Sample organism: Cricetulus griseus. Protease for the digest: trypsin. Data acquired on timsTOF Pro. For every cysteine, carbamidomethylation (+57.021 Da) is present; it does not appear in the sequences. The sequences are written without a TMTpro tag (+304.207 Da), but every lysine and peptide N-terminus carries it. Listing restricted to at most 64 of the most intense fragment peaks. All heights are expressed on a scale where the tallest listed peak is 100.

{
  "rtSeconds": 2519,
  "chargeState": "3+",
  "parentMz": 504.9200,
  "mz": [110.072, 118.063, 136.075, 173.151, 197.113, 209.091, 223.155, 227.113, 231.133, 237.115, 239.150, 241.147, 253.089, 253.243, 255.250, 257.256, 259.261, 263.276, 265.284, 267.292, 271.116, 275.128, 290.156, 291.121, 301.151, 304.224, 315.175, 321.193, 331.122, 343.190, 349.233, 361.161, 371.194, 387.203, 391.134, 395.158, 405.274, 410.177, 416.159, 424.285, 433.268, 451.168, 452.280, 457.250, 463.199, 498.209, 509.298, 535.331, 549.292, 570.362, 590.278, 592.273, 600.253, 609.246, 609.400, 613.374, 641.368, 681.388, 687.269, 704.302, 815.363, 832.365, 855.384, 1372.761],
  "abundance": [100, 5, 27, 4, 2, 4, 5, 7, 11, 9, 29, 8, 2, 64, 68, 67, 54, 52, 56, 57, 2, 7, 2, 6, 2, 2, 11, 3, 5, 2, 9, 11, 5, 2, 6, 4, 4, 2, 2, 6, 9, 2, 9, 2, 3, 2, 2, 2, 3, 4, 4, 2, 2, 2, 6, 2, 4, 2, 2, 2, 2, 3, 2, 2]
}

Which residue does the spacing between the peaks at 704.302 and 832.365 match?
The observed gap, 128.063, agrees with the residue mass of glutamine (Q), 128.059.

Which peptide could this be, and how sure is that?
1) FTQQNYHDR 0.90

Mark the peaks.
y4 at 590.28, y5 at 704.30, y6 at 832.37, b1 at 452.28, b3 at 681.39, y3-NH3 at 410.18, y5-NH3 at 687.27, a1 at 424.29, H immonium at 110.07, Y immonium at 136.08

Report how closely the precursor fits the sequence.
m/z (calc) = 504.9220; error = -4.0 ppm.